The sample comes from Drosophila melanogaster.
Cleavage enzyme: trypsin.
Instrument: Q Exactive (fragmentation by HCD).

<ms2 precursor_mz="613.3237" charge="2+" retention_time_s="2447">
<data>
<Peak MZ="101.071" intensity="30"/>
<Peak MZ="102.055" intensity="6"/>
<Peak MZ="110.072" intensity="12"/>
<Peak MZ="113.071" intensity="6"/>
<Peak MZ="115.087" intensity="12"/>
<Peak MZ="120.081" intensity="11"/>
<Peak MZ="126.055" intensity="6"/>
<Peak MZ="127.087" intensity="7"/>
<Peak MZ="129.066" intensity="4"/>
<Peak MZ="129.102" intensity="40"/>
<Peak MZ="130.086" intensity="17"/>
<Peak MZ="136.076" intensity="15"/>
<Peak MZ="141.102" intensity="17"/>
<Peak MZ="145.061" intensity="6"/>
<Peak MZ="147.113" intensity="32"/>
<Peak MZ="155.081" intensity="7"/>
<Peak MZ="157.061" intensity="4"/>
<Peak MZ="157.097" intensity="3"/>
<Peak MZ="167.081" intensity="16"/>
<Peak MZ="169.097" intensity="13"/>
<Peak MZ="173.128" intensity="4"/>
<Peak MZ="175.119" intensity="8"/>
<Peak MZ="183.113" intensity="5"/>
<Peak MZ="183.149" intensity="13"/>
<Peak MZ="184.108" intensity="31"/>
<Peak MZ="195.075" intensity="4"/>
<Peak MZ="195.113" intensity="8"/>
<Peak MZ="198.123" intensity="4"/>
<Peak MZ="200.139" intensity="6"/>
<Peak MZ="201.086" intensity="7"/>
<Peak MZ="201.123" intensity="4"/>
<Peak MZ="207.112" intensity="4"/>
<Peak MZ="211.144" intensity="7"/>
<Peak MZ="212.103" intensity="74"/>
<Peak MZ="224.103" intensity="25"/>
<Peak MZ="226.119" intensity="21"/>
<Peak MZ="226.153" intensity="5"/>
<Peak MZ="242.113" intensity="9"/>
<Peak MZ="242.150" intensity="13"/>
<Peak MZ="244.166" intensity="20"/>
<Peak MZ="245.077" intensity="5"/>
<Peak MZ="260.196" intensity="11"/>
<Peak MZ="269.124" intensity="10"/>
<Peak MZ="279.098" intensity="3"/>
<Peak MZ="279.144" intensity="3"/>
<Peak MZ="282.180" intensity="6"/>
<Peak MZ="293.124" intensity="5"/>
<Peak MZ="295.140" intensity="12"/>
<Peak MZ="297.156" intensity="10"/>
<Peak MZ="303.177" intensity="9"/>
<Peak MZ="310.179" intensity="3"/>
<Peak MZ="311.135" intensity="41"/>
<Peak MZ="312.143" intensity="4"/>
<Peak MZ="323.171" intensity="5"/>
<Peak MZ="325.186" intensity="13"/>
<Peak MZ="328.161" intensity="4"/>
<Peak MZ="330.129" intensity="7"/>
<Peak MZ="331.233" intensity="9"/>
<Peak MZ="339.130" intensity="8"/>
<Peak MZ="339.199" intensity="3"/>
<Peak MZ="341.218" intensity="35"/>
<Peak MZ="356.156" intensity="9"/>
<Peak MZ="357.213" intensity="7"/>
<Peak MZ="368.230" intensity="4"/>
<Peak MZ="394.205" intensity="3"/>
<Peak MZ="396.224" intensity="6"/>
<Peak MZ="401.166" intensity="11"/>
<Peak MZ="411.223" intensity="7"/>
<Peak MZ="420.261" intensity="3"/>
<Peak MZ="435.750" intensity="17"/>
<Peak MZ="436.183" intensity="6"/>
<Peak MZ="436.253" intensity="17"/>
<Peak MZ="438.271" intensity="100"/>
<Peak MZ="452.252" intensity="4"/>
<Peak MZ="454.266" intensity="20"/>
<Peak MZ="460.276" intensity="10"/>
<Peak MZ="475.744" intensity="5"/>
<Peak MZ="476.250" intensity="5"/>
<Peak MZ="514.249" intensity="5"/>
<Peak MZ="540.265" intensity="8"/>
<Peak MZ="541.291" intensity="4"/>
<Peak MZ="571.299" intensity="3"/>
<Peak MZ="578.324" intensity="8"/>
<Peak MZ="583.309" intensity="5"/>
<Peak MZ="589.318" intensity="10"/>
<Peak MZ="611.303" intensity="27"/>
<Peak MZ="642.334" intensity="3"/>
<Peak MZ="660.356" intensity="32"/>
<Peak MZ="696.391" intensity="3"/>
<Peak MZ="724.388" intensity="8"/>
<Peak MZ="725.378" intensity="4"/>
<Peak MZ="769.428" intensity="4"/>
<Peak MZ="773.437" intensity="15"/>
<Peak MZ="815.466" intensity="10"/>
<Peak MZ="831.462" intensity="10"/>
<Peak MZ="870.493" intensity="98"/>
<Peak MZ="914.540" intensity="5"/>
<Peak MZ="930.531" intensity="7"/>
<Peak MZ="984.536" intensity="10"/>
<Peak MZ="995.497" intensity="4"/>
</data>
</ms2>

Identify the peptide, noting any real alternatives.
  SGPNPIAEEAIK: 99%

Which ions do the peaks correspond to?
  102.055 immonium E
  129.102 y1-H2O
  130.086 y1-NH3
  145.061 b2
  147.113 y1
  224.103 b3-H2O
  242.113 b3
  260.196 y2
  269.124 GPN internal
  282.180 PIA internal
  325.186 NPI internal
  328.161 a4
  330.129 AEE internal
  331.233 y3
  339.130 b4-NH3
  356.156 b4
  396.224 NPIA internal
  401.166 AEEA internal
  411.223 PIAE internal
  435.750 y8 2+
  436.183 b5-NH3
  436.253 y8 2+ isotope
  460.276 y4
  540.265 PIAEE internal
  589.318 y5
  611.303 PIAEEA internal
  660.356 y6
  773.437 y7
  870.493 y8
  984.536 y9

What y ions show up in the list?
y1, y2, y3, y4, y5, y6, y7, y8 and y9.

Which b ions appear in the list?
b2, b3 and b4.